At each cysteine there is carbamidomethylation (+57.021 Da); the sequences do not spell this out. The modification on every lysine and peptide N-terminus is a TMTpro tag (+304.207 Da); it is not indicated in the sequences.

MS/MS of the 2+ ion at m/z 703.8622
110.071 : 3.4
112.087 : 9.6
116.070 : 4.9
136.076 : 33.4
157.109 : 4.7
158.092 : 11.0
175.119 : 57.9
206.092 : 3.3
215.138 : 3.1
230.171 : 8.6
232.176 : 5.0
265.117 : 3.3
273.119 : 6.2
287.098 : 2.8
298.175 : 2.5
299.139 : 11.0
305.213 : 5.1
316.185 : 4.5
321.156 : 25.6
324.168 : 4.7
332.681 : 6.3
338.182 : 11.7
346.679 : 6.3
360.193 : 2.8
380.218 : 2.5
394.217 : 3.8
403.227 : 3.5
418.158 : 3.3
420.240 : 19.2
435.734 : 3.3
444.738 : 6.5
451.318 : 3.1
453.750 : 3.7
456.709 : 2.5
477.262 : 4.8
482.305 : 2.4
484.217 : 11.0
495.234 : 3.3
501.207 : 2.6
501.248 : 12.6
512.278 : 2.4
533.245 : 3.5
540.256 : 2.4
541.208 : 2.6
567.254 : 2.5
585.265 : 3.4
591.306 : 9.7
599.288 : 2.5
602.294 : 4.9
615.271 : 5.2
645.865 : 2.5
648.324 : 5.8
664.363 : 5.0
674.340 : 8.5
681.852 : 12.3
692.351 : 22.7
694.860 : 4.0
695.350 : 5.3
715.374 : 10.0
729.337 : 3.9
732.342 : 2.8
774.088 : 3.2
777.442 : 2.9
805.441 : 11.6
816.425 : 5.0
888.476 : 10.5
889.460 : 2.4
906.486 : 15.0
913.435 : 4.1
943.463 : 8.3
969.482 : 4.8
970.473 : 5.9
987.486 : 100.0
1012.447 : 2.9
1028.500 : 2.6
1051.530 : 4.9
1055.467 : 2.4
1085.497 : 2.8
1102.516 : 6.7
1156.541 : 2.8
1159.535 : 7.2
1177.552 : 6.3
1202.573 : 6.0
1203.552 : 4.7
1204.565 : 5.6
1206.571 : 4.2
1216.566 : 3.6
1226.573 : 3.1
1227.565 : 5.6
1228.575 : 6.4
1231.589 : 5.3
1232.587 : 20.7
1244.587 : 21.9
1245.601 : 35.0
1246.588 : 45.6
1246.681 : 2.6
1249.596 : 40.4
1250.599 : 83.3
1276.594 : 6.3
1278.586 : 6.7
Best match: DGNTLTYYR (0.99)
Modifications: only the fixed ones
Theoretical neutral mass: 1405.7162 Da
Intensity explained: 48%
Taxon: Homo sapiens
Peak assignments: 112.087 imm(R-NH3), 136.076 imm(Y), 157.109 y1-H2O, 158.092 y1-NH3, 175.119 y1, 215.138 int(TL), 265.117 int(TY), 273.119 int(GNT), 298.175 int(TLT-H2O), 305.213 tag ion, 316.185 int(TLT), 321.156 y2-NH3, 338.182 y2, 420.240 b1, 477.262 b2, 484.217 y3-NH3, 501.248 y3, 585.265 y4-NH3, 591.306 b3, 602.294 y4, 674.340 b4-H2O, 692.351 b4, 694.860 precursor-H2O^2, 695.350 precursor-NH3^2, 715.374 y5, 777.442 a5, 805.441 b5, 816.425 y6, 888.476 b6-H2O, 889.460 b6-NH3, 906.486 b6, 913.435 y7-NH3, 969.482 y8-H2O, 970.473 y8-NH3, 987.486 y8, 1051.530 b7-H2O

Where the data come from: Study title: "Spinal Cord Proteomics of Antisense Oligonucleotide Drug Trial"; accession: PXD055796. The specimen is from Homo sapiens. Digestion was done with trypsin. Spectra were acquired by HCD fragmentation; the instrument was Orbitrap Astral.